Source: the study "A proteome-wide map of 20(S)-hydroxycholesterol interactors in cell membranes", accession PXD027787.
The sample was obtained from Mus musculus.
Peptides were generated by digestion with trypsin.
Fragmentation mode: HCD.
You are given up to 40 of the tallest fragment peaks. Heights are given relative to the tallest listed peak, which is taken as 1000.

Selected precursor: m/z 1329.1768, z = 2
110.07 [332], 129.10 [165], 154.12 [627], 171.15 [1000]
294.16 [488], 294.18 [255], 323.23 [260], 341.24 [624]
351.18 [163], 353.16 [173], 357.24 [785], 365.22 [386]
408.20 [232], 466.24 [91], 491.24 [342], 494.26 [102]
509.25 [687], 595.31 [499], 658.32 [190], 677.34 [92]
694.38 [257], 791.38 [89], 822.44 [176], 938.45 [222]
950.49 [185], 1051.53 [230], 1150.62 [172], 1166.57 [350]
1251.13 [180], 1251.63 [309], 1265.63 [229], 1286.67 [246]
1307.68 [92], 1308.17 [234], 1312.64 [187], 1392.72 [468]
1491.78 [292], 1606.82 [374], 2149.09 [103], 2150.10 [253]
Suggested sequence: [Carbamyl]-LHGGTPANFLDVGGGATVQQVTEAFK
Estimated confidence: 90%
Modifications: carbamylation on the N-terminus
Molecular formula: C117H181N33O38
Intensity explained: 66%
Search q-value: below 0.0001
Protein's organism: Mus musculus
Peak assignments: 110.07 -> imm. H | 129.10 -> a1 | 294.16 -> b2 | 294.18 -> y2 | 351.18 -> b3 | 353.16 -> internal HGGT | 365.22 -> y3 | 408.20 -> b4 | 491.24 -> b5-H2O | 494.26 -> y4 | 509.25 -> b5 | 595.31 -> y5 | 658.32 -> internal PANFLD | 677.34 -> b7 | 694.38 -> y6 | 791.38 -> b8 | 822.44 -> y7 | 938.45 -> b9 | 950.49 -> y8 | 1051.53 -> b10 | 1150.62 -> y10 | 1166.57 -> b11 | 1251.13 -> y25++ | 1251.63 -> y25++ iso1 | 1265.63 -> b12 | 1392.72 -> y14 | 1491.78 -> y15 | 1606.82 -> y16 | 2149.09 -> y21 | 2150.10 -> y21 iso1